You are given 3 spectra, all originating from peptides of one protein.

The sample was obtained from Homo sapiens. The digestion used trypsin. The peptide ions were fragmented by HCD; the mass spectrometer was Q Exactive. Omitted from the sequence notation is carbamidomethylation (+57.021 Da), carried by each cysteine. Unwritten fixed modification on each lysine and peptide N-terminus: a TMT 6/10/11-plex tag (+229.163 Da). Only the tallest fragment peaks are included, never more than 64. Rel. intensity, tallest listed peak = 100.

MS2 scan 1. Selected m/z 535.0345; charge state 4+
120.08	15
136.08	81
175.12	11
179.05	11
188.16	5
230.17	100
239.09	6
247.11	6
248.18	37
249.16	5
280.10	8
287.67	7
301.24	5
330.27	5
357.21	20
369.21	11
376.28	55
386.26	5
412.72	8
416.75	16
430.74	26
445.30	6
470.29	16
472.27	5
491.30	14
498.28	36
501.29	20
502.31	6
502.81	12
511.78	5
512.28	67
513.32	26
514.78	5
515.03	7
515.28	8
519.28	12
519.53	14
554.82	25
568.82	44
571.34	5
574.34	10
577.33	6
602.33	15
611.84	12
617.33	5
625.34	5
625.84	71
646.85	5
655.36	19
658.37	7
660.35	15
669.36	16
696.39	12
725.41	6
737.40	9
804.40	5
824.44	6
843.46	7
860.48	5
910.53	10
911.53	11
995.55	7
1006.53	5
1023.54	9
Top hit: TRPEFYLNSYM(ox)NK
Certainty: 0.99
Matched peaks: 120.08 (imm F), 136.08 (imm Y), 230.17 (whole tag), 357.21 (b4^2+), 376.28 (y1), 430.74 (b5^2+), 470.29 (b2-NH3), 512.28 (b6^2+), 568.82 (b7^2+), 617.33 (b8-NH3^2+), 625.84 (b8^2+), 660.35 (b9-H2O^2+), 669.36 (b9^2+), 696.39 (b4-NH3), 843.46 (b5-NH3), 860.48 (b5), 995.55 (a6), 1006.53 (b6-NH3), 1023.54 (b6)

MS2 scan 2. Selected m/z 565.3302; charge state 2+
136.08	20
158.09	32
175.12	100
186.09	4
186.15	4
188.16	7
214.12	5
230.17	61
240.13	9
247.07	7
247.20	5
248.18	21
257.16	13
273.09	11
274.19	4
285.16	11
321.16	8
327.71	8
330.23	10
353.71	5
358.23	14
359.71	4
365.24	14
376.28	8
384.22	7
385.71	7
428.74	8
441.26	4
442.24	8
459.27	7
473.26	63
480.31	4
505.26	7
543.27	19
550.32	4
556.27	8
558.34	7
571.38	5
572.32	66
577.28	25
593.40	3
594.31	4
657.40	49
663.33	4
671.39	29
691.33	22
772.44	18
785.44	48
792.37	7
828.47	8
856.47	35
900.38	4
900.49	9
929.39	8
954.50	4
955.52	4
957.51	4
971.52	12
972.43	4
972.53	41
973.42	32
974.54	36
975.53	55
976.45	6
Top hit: QDVVNAVR
Certainty: 0.99
Matched peaks: 158.09 (y1-NH3), 175.12 (y1), 186.09 (int. NA), 214.12 (int. VN), 230.17 (whole tag), 257.16 (y2-NH3), 274.19 (y2), 285.16 (int. VNA), 330.23 (a1), 358.23 (b1), 384.22 (int. VVNA), 442.24 (y4-NH3), 459.27 (y4), 473.26 (b2), 558.34 (y5), 572.32 (b3), 657.40 (y6), 671.39 (b4), 772.44 (y7), 785.44 (b5), 828.47 (a6), 856.47 (b6)

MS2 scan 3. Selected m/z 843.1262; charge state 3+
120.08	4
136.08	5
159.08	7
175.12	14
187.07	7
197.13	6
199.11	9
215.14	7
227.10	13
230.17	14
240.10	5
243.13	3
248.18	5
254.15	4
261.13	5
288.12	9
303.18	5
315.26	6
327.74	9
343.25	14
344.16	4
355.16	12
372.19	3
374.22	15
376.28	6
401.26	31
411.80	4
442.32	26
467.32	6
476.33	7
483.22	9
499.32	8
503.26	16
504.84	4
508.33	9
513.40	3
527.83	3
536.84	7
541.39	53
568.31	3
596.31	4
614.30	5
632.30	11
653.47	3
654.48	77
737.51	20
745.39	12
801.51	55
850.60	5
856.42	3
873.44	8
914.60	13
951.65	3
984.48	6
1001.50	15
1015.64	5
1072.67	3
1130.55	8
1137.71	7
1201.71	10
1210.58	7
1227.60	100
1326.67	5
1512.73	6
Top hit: IVVLM(ox)LTGEVPEQQLEEAQR
Certainty: 0.99
Matched peaks: 159.08 (int. TG), 175.12 (y1), 187.07 (int. GE), 197.13 (int. VP), 199.11 (int. PE-CO), 215.14 (int. LT), 227.10 (int. PE), 230.17 (whole tag), 243.13 (int. LE), 261.13 (int. LM(ox)), 288.12 (int. TGE), 303.18 (y2), 315.26 (a1), 343.25 (b1), 355.16 (int. PEQ), 374.22 (y3), 442.32 (b2), 483.22 (int. PEQQ), 503.26 (y4), 513.40 (a3), 541.39 (b3), 596.31 (int. PEQQL), 614.30 (y10^2+), 632.30 (y5), 654.48 (b4), 737.51 (b5-CH4SO), 745.39 (y6), 801.51 (b5), 850.60 (b6-CH4SO), 856.42 (y7-NH3), 873.44 (y7), 914.60 (b6), 951.65 (b7-CH4SO), 984.48 (y8-NH3), 1001.50 (y8), 1015.64 (b7), 1072.67 (b8), 1130.55 (y9), 1137.71 (b9-CH4SO), 1201.71 (b9), 1210.58 (y10-NH3), 1227.60 (y10), 1326.67 (y11), 1512.73 (y13)

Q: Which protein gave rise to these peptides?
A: Collagen alpha-3(VI) chain (COL6A3, P12111).